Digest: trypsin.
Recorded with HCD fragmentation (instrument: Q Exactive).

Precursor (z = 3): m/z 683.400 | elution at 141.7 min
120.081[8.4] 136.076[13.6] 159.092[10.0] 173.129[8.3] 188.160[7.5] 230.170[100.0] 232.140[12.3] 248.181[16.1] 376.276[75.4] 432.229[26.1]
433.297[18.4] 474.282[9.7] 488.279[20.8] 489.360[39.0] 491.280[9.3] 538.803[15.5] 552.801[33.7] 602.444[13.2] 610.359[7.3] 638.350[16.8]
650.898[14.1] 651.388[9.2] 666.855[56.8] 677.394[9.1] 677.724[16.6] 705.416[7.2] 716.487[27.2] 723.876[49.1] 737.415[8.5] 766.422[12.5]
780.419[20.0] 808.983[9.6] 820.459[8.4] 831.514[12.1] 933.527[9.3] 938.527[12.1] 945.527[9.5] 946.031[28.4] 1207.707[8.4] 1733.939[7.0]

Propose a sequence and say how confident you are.
* [+229.1629]-SDK[+229.1629]GEELDNLIK[+229.1629] - high

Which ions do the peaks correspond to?
y1 (376.276), y2 (489.360), y3 (602.444), y4 (716.487), y5 (831.514), y10^2+ (808.983), b2 (432.229), b5^2+ (488.279), b6^2+ (552.801), b8^2+ (666.855), b9^2+ (723.876), b10^2+ (780.419), prec-H2O^3+ (677.394), prec-NH3^3+ (677.724), tag ion (230.170)

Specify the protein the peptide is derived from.
Sciellin (SCEL, O95171), residues 248 to 259.